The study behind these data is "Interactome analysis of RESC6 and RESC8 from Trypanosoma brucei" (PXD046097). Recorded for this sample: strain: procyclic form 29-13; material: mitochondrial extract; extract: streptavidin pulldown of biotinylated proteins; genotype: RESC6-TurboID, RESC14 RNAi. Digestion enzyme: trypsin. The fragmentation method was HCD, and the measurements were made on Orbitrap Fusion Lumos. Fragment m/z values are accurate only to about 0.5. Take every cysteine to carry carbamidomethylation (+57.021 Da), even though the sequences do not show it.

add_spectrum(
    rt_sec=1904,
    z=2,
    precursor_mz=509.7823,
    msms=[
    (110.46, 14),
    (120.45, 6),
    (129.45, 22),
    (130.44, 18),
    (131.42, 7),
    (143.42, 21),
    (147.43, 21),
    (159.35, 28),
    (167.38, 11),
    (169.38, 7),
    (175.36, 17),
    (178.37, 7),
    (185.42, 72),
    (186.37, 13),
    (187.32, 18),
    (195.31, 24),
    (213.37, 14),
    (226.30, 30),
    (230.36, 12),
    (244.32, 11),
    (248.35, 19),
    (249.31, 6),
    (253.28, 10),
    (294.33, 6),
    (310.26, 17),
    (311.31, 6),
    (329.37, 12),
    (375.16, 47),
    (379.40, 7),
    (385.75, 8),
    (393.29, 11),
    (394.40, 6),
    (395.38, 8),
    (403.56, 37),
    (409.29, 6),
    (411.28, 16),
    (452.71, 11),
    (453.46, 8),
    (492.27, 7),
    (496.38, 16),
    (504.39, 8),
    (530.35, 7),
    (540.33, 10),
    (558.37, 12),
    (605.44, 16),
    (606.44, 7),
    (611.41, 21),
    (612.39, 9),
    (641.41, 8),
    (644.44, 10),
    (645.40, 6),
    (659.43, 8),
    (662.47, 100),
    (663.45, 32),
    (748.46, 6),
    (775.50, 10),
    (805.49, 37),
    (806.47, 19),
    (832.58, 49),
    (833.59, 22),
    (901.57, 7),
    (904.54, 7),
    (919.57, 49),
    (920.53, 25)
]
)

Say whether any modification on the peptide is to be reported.
No, nothing to report.

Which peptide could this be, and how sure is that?
  VSGIGTESIR 99%

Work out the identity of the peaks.
a2 159.35, b2-H2O 169.38, y1 175.36, b2 187.32, b3-H2O 226.30, b3 244.32, y5-H2O²⁺ 294.33, a4 329.37, y3 375.16, y7-H2O²⁺ 379.40, y4 504.39, y5 605.44, y5+i 606.44, b7 644.44, y6 662.47, y6+i 663.45, y7 775.50, y8 832.58, y8+i 833.59, y9-H2O 901.57, y9 919.57, y9+i 920.53

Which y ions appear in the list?
y1, y3, y4, y5, y6, y7, y8 and y9.

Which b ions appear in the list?
b2, b3 and b7.

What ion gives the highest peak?
The ion observed at m/z 662.47 is y6. It represents the last 6 residues (GTESIR), charge 1+.

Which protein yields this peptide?
Mitochondrial RNA binding complex 1 subunit (Tb03.30P12.70, Q57ZF2), residues 535 to 544.